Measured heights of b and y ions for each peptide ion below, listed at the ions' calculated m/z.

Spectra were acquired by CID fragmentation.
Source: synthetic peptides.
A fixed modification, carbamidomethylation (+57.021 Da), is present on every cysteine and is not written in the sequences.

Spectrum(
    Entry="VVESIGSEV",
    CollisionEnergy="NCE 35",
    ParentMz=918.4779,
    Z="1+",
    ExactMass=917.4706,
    peaks=[(328.187,4,"b3"),(391.182,6,"y4"),(415.219,6,"b4"),(504.266,26,"y5"),(528.303,24,"b5"),(585.324,21,"b6"),(591.298,36,"y6"),(672.356,21,"b7"),(720.341,29,"y7"),(801.399,100,"b8"),(819.409,4,"y8")]
)

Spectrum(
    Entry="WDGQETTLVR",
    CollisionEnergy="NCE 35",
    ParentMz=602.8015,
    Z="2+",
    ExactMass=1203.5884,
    peaks=[(175.119,12,"y1"),(274.187,26,"y2"),(302.114,24,"b2"),(359.135,9,"b3"),(387.271,23,"y3"),(423.738,2,"y7++"),(452.248,8,"y8++"),(487.194,15,"b4"),(488.319,45,"y4"),(509.762,2,"y9++"),(589.367,58,"y5"),(616.236,7,"b5"),(717.284,4,"b6"),(718.409,57,"y6"),(818.332,2,"b7"),(846.468,13,"y7"),(903.489,100,"y8"),(931.416,4,"b8"),(1018.516,20,"y9"),(1030.484,8,"b9")]
)

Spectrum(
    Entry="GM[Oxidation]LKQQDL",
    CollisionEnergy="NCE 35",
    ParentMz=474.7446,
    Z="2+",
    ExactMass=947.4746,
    peaks=[(205.064,27,"b2"),(247.129,29,"y2"),(318.148,22,"b3"),(351.684,4,"b6++"),(372.716,2,"y6++"),(375.187,5,"y3"),(409.197,100,"b7++"),(446.243,10,"b4"),(503.246,6,"y4"),(574.302,12,"b5"),(631.341,35,"y5"),(702.360,45,"b6"),(744.425,45,"y6"),(817.387,24,"b7")]
)

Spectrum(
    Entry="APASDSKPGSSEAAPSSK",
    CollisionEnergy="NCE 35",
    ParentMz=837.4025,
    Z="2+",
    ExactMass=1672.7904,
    peaks=[(321.177,2,"y3"),(406.201,2,"b9++"),(418.230,25,"y4"),(442.193,14,"b5"),(489.267,6,"y5"),(493.233,2,"b11++"),(529.225,9,"b6"),(560.304,5,"y6"),(616.810,6,"y13++"),(657.320,33,"b7"),(674.323,1,"y14++"),(689.346,2,"y7"),(717.839,17,"y15++"),(753.358,6,"y16++"),(754.373,6,"b8"),(764.350,3,"b17++"),(776.378,7,"y8"),(801.884,12,"y17++"),(811.394,3,"b9"),(863.411,2,"y9"),(898.427,2,"b10"),(920.432,2,"y10"),(985.458,1,"b11"),(1017.485,100,"y11"),(1114.501,6,"b12"),(1145.580,9,"y12"),(1185.538,10,"b13"),(1232.612,23,"y13"),(1256.575,36,"b14"),(1347.639,2,"y14"),(1434.671,4,"y15"),(1505.708,2,"y16")]
)

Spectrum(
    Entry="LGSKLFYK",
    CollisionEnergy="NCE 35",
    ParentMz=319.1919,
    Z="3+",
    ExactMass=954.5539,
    peaks=[(147.113,1,"y1"),(171.113,3,"b2"),(285.668,3,"y4++"),(310.176,5,"y2"),(393.231,20,"y6++"),(421.742,100,"y7++"),(457.245,2,"y3"),(570.329,1,"y4")]
)